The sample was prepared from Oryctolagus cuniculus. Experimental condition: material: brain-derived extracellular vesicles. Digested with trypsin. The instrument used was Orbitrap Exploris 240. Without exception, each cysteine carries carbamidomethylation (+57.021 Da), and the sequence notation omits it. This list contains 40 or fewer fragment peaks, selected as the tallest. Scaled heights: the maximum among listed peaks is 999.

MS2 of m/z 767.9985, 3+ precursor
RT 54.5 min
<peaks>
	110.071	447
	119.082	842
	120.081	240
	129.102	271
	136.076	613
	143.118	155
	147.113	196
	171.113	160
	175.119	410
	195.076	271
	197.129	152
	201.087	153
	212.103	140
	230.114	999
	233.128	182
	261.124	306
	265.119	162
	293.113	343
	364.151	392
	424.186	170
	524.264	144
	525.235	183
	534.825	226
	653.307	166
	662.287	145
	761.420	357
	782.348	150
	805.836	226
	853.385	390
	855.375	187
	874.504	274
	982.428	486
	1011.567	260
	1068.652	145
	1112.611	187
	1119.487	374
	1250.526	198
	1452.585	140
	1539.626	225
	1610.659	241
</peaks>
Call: TQYEAVASSN[Deamidated]MHEAEEWYR (0.95)
PTMs: deamidation on N10; Elemental formula: C99H140N26O36S; Mass error: +4.0 ppm; Explained intensity: 61%; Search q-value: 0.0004; Protein match: Glial fibrillary acidic protein (GFAP, A0A5F9CMJ0); Location: 233-251; Species: Oryctolagus cuniculus; Neutral mass: 2300.974 Da
Ion assignments: 110.071 is immonium H; 136.076 is immonium Y; 143.118 is internal-AV-CO; 171.113 is internal-AV; 175.119 is y1; 201.087 is internal-EA; 212.103 is b2-H2O; 230.114 is b2; 265.119 is internal-YE-CO; 293.113 is internal-YE; 364.151 is internal-YEA; 524.264 is y3; 653.307 is y4; 782.348 is y5; 805.836 is y13^2; 853.385 is y6; 855.375 is y14^2; 982.428 is y7; 1119.487 is y8; 1250.526 is y9; 1452.585 is y11; 1539.626 is y12; 1610.659 is y13